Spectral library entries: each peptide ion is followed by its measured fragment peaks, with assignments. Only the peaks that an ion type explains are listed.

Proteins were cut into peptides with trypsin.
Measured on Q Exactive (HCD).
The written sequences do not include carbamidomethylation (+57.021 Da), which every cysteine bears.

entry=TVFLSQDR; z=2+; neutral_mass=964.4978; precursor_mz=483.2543
peak_mz	RelativeIntensity %	Ion
173.128	100.0	a2
765.383	74.2	y6
201.122	35.4	b2
86.097	33.4	L/I immonium
505.234	32.3	y4
618.317	20.8	y5
120.080	18.5	F immonium
74.060	15.5	a1
175.118	15.0	y1
72.081	12.6	V immonium
233.164	11.2	int. FL-CO
348.190	6.9	b3
101.071	6.8	Q immonium
261.159	5.0	int. FL
84.044	4.1	Q-NH3 immonium
383.195	2.9	y6²⁺
374.191	2.6	y6-H2O²⁺
747.375	2.6	y6-H2O
418.203	2.5	y3
112.087	2.2	R-NH3 immonium
748.363	1.9	y6-NH3
158.092	1.9	y1-NH3
488.208	1.7	y4-NH3
//
Reliability: very high

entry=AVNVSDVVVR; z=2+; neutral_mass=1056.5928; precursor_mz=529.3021
peak_mz	RelativeIntensity %	Ion
674.379	100.0	y6
143.117	80.7	a2
887.489	67.3	y8
285.154	49.5	b3
171.112	44.5	b2
186.123	37.9	int. VN-CO
773.446	29.0	y7
472.322	19.2	y4
214.118	16.5	int. VN
587.348	14.6	y5
87.056	11.6	N immonium
870.465	10.4	y8-NH3
175.118	10.2	y1
356.228	8.4	y3-NH3
373.253	7.1	y3
384.222	5.3	b4
274.186	3.7	y2
88.039	3.1	D immonium
257.159	1.4	a3
784.422	1.2	b8
435.242	1.2	y8-H2O²⁺
//
Reliability: very high